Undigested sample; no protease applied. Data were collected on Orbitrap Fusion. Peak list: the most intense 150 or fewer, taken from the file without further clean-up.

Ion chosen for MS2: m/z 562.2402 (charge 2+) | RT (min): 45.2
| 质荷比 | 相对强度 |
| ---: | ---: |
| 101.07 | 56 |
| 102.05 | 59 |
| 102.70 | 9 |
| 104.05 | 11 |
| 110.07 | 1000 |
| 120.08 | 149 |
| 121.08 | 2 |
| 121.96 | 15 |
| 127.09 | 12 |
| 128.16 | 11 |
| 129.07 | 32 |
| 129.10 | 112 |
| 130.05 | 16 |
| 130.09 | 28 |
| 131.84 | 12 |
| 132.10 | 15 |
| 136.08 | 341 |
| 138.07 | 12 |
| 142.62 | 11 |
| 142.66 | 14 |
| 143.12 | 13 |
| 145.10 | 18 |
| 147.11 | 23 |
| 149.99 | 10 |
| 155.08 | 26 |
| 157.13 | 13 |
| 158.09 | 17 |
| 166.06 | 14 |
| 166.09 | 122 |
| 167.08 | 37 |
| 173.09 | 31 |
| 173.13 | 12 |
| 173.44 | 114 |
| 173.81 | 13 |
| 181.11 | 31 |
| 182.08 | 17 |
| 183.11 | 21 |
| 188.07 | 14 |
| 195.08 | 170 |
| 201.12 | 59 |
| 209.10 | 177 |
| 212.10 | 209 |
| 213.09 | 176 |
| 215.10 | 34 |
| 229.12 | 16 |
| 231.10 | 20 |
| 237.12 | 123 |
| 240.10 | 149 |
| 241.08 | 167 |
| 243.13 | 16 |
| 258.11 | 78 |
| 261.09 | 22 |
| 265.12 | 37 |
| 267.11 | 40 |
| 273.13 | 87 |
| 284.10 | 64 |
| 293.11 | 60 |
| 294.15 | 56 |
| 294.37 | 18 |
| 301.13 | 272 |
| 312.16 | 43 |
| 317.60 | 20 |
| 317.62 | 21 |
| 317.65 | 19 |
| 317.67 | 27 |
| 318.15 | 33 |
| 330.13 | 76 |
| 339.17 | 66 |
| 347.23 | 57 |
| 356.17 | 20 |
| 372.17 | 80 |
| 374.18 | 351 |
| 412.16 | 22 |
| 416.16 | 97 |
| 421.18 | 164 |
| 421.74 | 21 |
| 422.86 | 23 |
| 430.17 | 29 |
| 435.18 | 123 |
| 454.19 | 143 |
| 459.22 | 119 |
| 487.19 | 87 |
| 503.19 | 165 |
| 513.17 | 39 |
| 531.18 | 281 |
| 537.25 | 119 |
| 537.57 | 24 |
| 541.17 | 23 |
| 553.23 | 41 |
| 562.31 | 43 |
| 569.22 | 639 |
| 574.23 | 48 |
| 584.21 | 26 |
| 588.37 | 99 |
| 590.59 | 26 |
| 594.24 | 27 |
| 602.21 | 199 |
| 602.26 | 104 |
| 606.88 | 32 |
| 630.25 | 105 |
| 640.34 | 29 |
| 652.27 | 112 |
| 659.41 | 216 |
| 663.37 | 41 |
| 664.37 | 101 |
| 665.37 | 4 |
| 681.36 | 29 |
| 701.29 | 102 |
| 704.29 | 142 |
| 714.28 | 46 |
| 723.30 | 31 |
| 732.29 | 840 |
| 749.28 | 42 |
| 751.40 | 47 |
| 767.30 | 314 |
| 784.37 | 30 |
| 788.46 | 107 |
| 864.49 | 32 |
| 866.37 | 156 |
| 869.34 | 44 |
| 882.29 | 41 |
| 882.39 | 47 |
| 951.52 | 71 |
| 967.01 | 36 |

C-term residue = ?
Residue: phenylalanine (F).

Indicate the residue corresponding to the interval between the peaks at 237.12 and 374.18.
The difference is 137.06, which corresponds to histidine (H), residue mass 137.06.

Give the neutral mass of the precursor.
Computed: 1122.466 Da. Method: (m/z − 1.00728) × 2.

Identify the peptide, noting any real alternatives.
QEVDDYHAF - 99%

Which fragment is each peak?
101.07 [a1], 102.05 [imm. E], 110.07 [imm. H], 120.08 [imm. F], 121.08 [imm. F isotope], 136.08 [imm. Y], 166.09 [y1], 181.11 [internal HA-CO], 201.12 [internal EV-CO], 209.10 [internal HA], 215.10 [internal VD], 229.12 [internal EV], 237.12 [y2], 240.10 [b2-H2O], 241.08 [b2-NH3], 258.11 [b2], 273.13 [internal YH-CO], 301.13 [internal YH], 330.13 [internal VDD], 339.17 [b3-H2O], 356.17 [y3-H2O], 372.17 [internal YHA], 374.18 [y3], 416.16 [internal DYH], 435.18 [b7-H2O++], 454.19 [b4-H2O], 487.19 [internal DYHA], 531.18 [internal DDYH], 537.25 [y4], 553.23 [parent-H2O++], 569.22 [b5-H2O], 652.27 [y5], 732.29 [b6-H2O], 767.30 [y6], 866.37 [y7], 869.34 [b7-H2O]
Probable second peptide in the scan: ATYEAGALSLK [z=2] - 147.11 [y1], 173.09 [b2], 347.23 [y3], 588.37 [y6], 659.41 [y7], 788.46 [y8], 951.52 [y9]